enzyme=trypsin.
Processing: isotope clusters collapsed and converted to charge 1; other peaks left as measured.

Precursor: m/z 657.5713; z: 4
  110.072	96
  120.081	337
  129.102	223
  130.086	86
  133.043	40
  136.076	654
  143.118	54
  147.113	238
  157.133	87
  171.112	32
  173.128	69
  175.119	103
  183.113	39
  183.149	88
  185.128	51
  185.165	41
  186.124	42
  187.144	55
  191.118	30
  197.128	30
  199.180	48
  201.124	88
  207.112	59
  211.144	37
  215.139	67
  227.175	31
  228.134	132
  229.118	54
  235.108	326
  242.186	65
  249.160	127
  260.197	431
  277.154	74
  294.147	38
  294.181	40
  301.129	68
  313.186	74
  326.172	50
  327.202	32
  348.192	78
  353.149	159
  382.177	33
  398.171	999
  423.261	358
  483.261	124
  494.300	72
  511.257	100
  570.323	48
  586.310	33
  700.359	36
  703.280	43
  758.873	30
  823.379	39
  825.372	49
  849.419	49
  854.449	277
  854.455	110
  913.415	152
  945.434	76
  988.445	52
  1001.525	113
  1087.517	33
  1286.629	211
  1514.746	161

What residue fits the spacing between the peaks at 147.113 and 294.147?
The separation is 147.034, consistent with methionine (M) with oxidation at residue mass 147.035.

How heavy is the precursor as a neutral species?
Subtract 1.00728 from the m/z and multiply the result by 4: 2626.256 Da.

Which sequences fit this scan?
- YHQHLHELLDLDLSPLDYMM[Oxidation]K [probable, 85%]
- YHQHLHELLDLDLSPLDYM[Oxidation]MK [outside chance, 10%]
The doubt is over which residue is modified.

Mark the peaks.
110.072 = imm. H, 129.102 = y1-H2O, 130.086 = y1-NH3, 136.076 = imm. Y, 147.113 = y1, 294.147 = y2, 301.129 = b2, 326.172 = internal PLD, 586.310 = b9²⁺, 700.359 = b11²⁺, 703.280 = y5, 849.419 = b14-NH3²⁺, 913.415 = y7, 945.434 = b7, 1286.629 = b10, 1514.746 = b12

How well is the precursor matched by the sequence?
Theoretical m/z 657.5713; mass error 0.0 ppm.

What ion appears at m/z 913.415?
The peak at m/z 913.415 belongs to y7, i.e. the last 7 residues (PLDYMMK), charge 1+.